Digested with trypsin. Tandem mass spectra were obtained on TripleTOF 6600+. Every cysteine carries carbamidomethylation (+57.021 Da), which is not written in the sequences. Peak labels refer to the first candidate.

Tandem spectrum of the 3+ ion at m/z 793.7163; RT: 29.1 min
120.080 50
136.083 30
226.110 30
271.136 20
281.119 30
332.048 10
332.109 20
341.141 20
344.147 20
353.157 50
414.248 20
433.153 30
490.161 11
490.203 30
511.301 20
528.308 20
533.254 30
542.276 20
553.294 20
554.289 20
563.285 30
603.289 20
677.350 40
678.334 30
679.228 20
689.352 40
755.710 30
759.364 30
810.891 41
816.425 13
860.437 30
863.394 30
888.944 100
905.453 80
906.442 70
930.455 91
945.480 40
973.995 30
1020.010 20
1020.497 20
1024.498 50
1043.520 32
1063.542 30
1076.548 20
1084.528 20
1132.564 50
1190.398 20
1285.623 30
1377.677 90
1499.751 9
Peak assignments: 1377.677: y12; 689.352: y12(2+); 810.891: y14(2+); 860.437: y15(2+); 888.944: y16(2+); 945.480: y17(2+); 973.995: y18(2+); 1132.564: y21(2+); 332.109: b3; 433.153: b4; 759.364: b8; 1063.542: y9-NH3; 120.080: immonium F
Top candidate: DSETGLGVGWPAEETDFAKLEK
Confidence: 0.90
Competing matches: n/a
Modified residues: none
Formula: C105H159N25O38
Bond coverage: 8 of 21
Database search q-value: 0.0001
Measured neutral mass: 2378.127 Da
Order not shown by the fragments: S2-E3, G9-W10, P11-K22